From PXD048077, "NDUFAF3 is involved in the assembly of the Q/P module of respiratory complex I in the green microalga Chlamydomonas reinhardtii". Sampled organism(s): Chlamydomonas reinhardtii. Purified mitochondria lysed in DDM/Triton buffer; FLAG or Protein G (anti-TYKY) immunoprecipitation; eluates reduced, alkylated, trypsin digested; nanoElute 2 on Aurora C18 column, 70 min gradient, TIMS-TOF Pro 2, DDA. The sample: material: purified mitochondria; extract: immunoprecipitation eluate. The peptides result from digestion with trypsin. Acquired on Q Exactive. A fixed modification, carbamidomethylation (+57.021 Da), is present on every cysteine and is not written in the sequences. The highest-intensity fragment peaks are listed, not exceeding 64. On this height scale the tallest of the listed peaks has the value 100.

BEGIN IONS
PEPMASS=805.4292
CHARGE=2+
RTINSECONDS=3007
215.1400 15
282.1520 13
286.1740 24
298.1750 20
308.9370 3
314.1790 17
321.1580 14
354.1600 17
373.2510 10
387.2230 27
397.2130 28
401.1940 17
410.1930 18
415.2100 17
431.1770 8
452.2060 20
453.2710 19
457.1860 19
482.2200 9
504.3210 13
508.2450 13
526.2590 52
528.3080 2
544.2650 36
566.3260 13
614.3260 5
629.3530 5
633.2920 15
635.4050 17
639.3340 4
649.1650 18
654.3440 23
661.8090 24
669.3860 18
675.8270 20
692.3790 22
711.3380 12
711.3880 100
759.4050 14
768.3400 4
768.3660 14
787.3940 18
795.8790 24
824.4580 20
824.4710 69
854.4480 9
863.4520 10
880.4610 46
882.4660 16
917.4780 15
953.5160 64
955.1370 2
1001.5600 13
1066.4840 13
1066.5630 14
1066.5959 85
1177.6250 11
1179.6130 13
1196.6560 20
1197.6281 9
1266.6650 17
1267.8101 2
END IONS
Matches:
1. ETLAELELPYLYR | high
Theoretical neutral mass: 1608.8399 Da; Matched intensity: 40%; Backbone bonds with an ion: 6 of 12; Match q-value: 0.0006; Protein: GST N-terminal domain-containing protein (CHLRE_06g261500v5, A0A2K3DMQ1); Protein positions: 261-273
Assignments: y2-NH3 at 321.1580, b4-H2O at 397.2130, int LELP at 453.2710, b5-H2O at 526.2590, b5 at 544.2650, y4 at 614.3260, b6-H2O at 639.3340, y5 at 711.3880, y6 at 824.4710, y7 at 953.5160, y8 at 1066.5959, y9-H2O at 1177.6250, y10 at 1266.6650